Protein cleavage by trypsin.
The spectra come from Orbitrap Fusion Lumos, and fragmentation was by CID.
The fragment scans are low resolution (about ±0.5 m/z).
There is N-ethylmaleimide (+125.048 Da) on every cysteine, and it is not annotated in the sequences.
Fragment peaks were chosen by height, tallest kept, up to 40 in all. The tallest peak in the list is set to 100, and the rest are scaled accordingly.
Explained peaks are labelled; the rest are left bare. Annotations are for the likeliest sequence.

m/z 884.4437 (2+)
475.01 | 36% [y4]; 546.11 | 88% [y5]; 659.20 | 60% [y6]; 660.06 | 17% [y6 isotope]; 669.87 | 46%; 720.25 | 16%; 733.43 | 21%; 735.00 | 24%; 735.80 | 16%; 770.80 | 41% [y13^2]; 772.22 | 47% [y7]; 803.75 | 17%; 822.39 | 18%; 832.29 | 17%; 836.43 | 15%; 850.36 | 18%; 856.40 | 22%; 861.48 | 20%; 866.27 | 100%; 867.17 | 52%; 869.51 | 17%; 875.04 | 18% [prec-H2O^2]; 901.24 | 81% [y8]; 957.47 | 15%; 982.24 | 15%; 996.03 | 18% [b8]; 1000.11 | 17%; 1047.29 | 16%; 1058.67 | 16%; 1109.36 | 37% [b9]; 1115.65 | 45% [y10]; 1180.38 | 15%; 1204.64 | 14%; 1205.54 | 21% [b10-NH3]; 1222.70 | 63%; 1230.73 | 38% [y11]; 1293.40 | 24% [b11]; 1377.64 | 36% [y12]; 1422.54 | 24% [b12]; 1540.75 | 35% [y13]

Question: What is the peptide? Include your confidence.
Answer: INYFDDVELIAEQAK (99%)

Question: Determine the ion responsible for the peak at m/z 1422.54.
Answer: The identity of the m/z 1422.54 peak is b12: the first 12 residues (INYFDDVELIAE), charge 1+.

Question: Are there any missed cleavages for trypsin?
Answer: Count: 0.